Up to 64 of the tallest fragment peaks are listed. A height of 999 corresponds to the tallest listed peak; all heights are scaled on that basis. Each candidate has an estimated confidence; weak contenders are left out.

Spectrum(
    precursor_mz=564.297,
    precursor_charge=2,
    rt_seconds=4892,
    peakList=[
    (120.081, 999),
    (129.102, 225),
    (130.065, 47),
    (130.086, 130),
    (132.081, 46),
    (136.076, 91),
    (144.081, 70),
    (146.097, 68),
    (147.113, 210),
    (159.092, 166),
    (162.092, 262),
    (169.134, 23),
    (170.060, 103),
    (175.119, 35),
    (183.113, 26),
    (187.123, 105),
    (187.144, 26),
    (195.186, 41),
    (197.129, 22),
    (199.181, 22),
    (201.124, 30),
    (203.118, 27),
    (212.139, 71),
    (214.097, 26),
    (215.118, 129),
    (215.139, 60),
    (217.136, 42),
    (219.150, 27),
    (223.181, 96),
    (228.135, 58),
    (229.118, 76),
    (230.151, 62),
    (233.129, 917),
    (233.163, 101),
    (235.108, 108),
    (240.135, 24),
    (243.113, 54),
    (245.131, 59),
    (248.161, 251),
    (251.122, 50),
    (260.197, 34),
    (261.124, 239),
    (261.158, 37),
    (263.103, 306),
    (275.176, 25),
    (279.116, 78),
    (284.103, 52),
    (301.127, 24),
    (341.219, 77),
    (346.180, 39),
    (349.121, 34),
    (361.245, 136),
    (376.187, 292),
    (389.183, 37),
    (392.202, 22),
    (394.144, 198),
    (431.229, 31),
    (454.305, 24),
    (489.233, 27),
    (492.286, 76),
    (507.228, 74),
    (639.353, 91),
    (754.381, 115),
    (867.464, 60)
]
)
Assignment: [Acetyl]-AFIDFMLTK 0.85
Mods: acetylation on the N-terminus
Molecular formula: C54H82N10O14S
Matched intensity: 73%
Cleavages seen: 7 of 8
Taxon: Treponema denticola
Neutral mass: 1126.579 Da
Order not fixed by the main ion series: A1-F2
Peak labels:
y1: 147.113
y2: 248.161
y3: 361.245
y4: 492.286
y5: 639.353
y6: 754.381
y7: 867.464
b2: 261.124
b4: 489.233
y1-H2O: 129.102
y1-NH3: 130.086
y2-H2O: 230.151
b2-H2O: 243.113
a2: 233.129
internal LT-CO: 187.144
internal LT-H2O: 197.129
internal ID-CO: 201.124
internal LT: 215.139
internal ML-CO: 217.136
internal ID: 229.118
internal FI-CO: 233.163
internal DF-CO: 235.108
internal ML: 245.131
internal FM-CO: 251.122
internal FI: 261.158
internal DF: 263.103
internal FM: 279.116
internal MLT: 346.180
internal FID: 376.187
internal FML: 392.202
internal DFM: 394.144
internal IDFM: 507.228
immonium F: 120.081

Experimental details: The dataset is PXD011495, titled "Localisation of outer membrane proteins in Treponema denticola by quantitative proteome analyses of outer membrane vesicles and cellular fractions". The biological source of the sample is Treponema denticola ATCC 35405. Sample details: strain: ATCC 35405. Digestion of the proteins employed trypsin. These are HCD spectra acquired on Q Exactive.